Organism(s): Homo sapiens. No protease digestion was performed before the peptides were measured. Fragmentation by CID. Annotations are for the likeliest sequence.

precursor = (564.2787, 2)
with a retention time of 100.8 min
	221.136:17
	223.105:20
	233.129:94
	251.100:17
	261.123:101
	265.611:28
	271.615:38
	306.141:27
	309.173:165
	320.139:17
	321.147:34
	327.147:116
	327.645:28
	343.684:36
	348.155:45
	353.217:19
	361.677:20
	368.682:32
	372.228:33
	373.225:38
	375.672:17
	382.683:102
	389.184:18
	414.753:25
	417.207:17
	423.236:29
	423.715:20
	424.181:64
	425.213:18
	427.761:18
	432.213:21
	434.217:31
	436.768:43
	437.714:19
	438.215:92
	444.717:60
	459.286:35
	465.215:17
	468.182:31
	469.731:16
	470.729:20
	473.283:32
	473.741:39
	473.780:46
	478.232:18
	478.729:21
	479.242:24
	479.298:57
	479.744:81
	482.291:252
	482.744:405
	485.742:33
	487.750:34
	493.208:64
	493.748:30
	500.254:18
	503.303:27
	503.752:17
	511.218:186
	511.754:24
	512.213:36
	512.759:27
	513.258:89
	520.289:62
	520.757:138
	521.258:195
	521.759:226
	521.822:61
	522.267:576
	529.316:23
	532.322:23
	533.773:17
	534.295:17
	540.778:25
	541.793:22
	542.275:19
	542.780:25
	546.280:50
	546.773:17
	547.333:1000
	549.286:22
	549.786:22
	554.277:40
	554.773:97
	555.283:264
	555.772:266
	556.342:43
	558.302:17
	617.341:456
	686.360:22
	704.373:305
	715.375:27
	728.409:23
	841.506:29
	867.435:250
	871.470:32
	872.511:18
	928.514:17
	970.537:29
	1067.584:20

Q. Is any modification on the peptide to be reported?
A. None to report.

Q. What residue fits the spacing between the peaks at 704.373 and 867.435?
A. A gap of 163.062 fits tyrosine (Y), residue mass 163.063.

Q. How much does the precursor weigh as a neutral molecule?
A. Mass (neutral) 1126.543 Da, computed as (m/z − 1.00728) × 2.

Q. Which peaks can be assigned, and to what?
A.
423.236  y3
520.289  y4
617.341  y5
309.173  y5++
704.373  y6
867.435  y7
434.217  y7++
482.744  y8++
261.123  b2
424.181  b3
511.218  b4
686.360  y6-H2O
343.684  y6-H2O++
425.213  y7-H2O++
473.741  y8-H2O++
493.208  b4-H2O
233.129  a2
555.283  precursor-H2O++
555.772  precursor-NH3++
348.155  internal PYS

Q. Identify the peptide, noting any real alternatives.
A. YPYSPPTFR (confidence 99%)

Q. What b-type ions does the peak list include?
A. b2, b3 and b4.

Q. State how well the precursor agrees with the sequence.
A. Theoretical m/z 564.2796; mass error -1.7 ppm.

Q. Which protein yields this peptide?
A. Ubiquitin-conjugating enzyme E2 R2 (UBE2R2, Q712K3), residues 68 to 76.

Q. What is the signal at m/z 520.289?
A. What appears at m/z 520.289 is y4, namely the last 4 residues (PTFR), charge 1+.